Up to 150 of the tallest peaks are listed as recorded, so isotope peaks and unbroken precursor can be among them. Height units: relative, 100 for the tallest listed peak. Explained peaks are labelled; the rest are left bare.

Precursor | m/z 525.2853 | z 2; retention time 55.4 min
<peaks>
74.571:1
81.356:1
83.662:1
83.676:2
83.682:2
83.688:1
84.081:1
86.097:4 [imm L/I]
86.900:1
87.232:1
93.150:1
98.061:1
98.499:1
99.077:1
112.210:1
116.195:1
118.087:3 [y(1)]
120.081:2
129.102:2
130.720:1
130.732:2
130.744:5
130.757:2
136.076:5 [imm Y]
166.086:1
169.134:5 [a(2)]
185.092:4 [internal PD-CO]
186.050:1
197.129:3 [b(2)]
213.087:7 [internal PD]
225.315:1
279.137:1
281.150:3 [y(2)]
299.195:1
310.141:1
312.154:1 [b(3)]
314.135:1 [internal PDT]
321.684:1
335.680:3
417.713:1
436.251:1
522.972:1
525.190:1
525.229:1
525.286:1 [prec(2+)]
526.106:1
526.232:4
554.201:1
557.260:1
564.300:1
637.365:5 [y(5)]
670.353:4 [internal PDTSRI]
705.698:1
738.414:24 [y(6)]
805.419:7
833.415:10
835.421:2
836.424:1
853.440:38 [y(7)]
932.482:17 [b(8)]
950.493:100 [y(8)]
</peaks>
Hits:
1) VPDTSRIYV	almost certain, 99%
Modified residues: none
Molecular formula: C47H76N12O15
Calculated monoisotopic mass: 1048.5553 Da
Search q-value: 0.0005
Protein match: Protein UXT (UXT, Q9UBK9)

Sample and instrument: Organism: Homo sapiens. The sample: material: leukemic blasts; clinical group: acute myeloid leukemia; extract: MHC class I peptides. The peptides went into the measurement without being digested by a protease. Run on Q Exactive HF.